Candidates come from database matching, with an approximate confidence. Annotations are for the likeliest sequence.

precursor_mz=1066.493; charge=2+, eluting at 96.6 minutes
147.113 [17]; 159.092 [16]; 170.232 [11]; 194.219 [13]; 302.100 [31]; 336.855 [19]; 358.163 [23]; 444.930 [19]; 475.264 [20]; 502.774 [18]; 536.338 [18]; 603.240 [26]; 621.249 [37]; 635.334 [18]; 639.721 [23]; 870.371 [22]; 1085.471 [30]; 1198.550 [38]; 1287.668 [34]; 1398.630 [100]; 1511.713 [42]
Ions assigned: 147.113 is y1 | 1085.471 is y9 | 1198.550 is y10 | 1398.630 is y12 | 1511.713 is y13 | 621.249 is b6 | 603.240 is b6-H2O | 302.100 is internal-DDA | 358.163 is internal-ELD
ID: TAFDDAIAELDTLN(deam)EDSYK
Estimated confidence: moderate, 80%

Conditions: Taxon: Mus musculus. Experimental condition: material: brain tryptic digest; dose: 100 ng peptide injected. Enzyme used for proteolysis: trypsin. Acquired on Q Exactive with HCD.